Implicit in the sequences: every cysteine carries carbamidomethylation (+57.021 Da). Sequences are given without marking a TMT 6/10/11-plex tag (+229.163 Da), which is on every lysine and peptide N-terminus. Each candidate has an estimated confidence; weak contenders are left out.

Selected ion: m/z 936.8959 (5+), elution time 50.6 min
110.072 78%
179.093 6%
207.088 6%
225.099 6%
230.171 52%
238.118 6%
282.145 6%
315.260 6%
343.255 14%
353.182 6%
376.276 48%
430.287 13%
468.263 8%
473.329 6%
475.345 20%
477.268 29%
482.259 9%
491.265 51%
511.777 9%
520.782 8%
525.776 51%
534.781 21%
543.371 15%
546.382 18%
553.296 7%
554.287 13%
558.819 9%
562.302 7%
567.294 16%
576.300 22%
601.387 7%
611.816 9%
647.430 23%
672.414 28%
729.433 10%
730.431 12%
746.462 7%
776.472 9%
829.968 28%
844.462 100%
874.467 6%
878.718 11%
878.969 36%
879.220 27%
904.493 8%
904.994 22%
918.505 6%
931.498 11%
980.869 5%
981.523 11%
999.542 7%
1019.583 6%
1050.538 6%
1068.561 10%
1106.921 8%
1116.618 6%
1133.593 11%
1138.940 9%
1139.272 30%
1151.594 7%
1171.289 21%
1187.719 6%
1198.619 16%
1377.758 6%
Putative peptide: LSLEGDHSTPPSAYGSVKPYTNFDAERDALNIETAVK, 99%
Mods: only the fixed ones
Theoretical neutral mass: 4679.4328 Da
Backbone bonds with an ion: 20 of 36
Protein match: Annexin A2 (Anxa2, P07356)
Protein positions: 11-47
Species: Mus musculus
Matched peaks:
376.276: y1
475.345: y2
546.382: y3
647.430: y4
776.472: y5
1187.719: y9
829.968: y13^2
1198.619: y19^2
918.505: y20^3
999.542: y23^3
1138.940: y27^3
1171.289: y28^3
343.255: b1
430.287: b2
543.371: b3
672.414: b4
729.433: b5
844.462: b6
981.523: b7
491.265: b7^2
1068.561: b8
534.781: b8^2
878.969: y14-NH3^2
482.259: b7-H2O^2
1050.538: b8-H2O
525.776: b8-H2O^2
1151.594: b9-H2O
576.300: b9-H2O^2
315.260: a1
207.088: internal HS-H2O
225.099: internal HS
282.145: internal PPS
353.182: internal PPSA
601.387: internal GSVK
110.072: imm H
230.171: whole tag
1139.272: y27^3 iso1

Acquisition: The sample originates from Mus musculus. Cleavage enzyme: trypsin. Instrument: Q Exactive, HCD.